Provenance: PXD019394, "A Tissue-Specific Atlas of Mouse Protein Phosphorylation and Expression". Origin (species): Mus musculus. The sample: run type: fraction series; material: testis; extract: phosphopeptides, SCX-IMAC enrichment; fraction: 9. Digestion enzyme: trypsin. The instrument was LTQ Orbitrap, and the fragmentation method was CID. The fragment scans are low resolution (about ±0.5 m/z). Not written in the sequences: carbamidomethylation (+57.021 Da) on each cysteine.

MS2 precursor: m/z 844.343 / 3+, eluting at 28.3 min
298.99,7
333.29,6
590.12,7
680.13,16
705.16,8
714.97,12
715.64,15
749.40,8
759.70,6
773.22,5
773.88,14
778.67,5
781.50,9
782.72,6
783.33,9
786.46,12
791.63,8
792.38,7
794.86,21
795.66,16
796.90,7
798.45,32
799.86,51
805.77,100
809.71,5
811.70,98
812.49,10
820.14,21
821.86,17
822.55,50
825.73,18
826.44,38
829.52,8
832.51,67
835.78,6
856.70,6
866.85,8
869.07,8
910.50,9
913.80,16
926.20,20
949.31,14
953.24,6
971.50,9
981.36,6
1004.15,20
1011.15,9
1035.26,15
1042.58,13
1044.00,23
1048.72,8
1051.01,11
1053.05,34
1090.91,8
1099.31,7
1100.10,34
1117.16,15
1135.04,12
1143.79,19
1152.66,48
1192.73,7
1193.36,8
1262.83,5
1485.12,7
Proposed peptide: NLAKPGVTSTSDS[+79.9663]EDEDDQEGEK
Confidence: 0.20
Also possible: NLAKPGVTSTS[+79.9663]DSEDEDDQEGEK [0.20]; NLAKPGVTST[+79.9663]SDSEDEDDQEGEK [0.20]; NLAKPGVTS[+79.9663]TSDSEDEDDQEGEK [0.20]
Protein match: PC4 and SFRS1-interacting protein (Psip1, Q99JF8)
Organism: Mus musculus
Precursor neutral mass: 2530.007 Da
Explained peaks, taking the likeliest candidate:
811.70: precursor-H3PO4+++
832.51: y_14++
1152.66: y_21++
1053.05: y_19++
1100.10: b_20++
1044.00: y_19-H2O++
820.14: y_7+
1004.15: y_18++ or y_19-H3PO4++
926.20: y_16++
913.80: b_17++
680.13: b_7+
1035.26: b_19++
1117.16: y_20++
949.31: y_8+
1051.01: b_20-H3PO4++
781.50: b_8+ or y_13++
971.50: b_18++
705.16: y_6+
791.63: b_15++
866.85: y_15-H2O++
1090.91: b_20-H2O++
1193.36: y_10+
1192.73: b_22++
298.99: b_3+
590.12: y_5+